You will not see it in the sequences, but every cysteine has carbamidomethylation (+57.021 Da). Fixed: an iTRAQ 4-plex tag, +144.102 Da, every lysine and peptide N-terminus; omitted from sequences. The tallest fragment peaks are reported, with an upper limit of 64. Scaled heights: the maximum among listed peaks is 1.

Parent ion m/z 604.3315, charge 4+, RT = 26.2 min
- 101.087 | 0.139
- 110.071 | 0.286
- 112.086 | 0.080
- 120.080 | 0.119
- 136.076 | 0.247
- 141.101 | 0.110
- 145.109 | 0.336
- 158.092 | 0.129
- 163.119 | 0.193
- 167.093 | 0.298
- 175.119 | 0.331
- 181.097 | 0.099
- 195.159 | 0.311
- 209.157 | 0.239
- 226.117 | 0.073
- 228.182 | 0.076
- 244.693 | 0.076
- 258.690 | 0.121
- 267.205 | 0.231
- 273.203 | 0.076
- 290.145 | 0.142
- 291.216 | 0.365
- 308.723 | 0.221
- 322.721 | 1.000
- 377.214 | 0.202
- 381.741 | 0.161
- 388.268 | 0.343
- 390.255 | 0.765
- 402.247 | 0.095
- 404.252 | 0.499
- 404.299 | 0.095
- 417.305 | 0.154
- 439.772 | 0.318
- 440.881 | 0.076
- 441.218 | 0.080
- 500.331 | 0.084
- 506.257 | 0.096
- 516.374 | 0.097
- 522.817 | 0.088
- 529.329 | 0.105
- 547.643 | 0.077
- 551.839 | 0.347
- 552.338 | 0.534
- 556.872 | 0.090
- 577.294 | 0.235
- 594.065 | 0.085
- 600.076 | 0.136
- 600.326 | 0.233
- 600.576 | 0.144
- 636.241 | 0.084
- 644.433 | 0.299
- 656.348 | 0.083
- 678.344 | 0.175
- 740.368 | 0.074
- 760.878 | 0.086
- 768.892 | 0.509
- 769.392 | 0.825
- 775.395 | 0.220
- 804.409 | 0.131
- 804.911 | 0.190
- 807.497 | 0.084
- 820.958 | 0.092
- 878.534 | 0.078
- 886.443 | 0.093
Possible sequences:
1. KVQYAPERPGPQPTAETTR, 0.99
Elemental formula: C100[13C]6H172N30[15N]2O32; Theoretical neutral mass: 2413.2957 Da; Intensity explained: 53%; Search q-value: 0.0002; Protein match: Beta-arrestin-1 (ARRB1, P49407); Residues: 170-188; Protein's organism: Homo sapiens; Order not shown by the fragments: P6-Q12
What each peak is: 112.09 = imm. R-NH3, 136.08 = imm. Y, 145.11 = whole tag, 158.09 = y1-NH3, 175.12 = y1, 209.16 = b1++, 226.12 = internal-PQ, 258.69 = b2++, 322.72 = b3++, 377.21 = y3, 404.25 = b4++, 417.31 = b1, 439.77 = b5++, 506.26 = y4, 516.37 = b2, 577.29 = y5, 600.08 = p-NH3++++, 600.33 = p-NH3++++ isotope, 600.58 = p-NH3++++ 2nd isotope, 644.43 = b3, 678.34 = y6, 768.89 = y14++, 769.39 = y14++ isotope, 775.40 = y7, 804.41 = y15++, 804.91 = y15++ isotope, 807.50 = b4, 878.53 = b5

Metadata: Organism of origin: Homo sapiens. The sample: material: brain vessel tissue; groups in itraq mix: control and three intracranial aneurysm subgroups (pooled). Digestion enzyme: trypsin. MS/MS on LTQ Orbitrap, fragmentation by HCD.